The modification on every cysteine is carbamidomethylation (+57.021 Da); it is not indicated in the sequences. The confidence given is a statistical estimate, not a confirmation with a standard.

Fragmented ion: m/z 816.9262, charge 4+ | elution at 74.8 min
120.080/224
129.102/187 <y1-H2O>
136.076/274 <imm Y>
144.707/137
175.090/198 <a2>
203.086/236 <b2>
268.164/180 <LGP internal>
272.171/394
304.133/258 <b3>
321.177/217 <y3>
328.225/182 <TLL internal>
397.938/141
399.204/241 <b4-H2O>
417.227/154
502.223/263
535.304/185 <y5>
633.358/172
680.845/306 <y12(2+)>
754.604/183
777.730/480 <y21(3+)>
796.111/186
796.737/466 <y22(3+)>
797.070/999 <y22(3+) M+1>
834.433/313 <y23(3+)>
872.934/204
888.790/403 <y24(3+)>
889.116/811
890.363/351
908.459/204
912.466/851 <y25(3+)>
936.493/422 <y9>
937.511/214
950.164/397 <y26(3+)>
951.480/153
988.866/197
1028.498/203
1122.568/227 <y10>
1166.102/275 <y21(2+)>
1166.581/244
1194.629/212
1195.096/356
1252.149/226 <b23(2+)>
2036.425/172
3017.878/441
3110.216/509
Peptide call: MATLLAYLGPPEHKPVADTHWSSLNLTSSK
Assignment confidence: 90%
Modifications: none | Theoretical neutral mass: 3263.6649 Da | Bonds covered: 14 of 29 | Protein: Neurofibromin (Nf1, Q04690) | Protein's organism: Mus musculus | Neutral mass: 3263.676 Da | Stretches of unproven order: M1-A2, P10-D18, T19-H20, L24-N25, L26-T27, S28-K30

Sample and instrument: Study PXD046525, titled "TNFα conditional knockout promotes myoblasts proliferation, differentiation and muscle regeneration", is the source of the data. Sampled organism(s): Mus musculus. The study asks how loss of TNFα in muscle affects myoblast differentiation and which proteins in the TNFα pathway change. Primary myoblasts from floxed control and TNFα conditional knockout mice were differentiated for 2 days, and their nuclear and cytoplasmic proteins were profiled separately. The sample: material: primary myoblasts; genotype: floxed control (Tnf flox); time: 2 days differentiation; extract: cytoplasmic protein fraction. Proteins were digested with trypsin. For these measurements the instrument was Orbitrap Exploris 480 and fragmentation was done by HCD.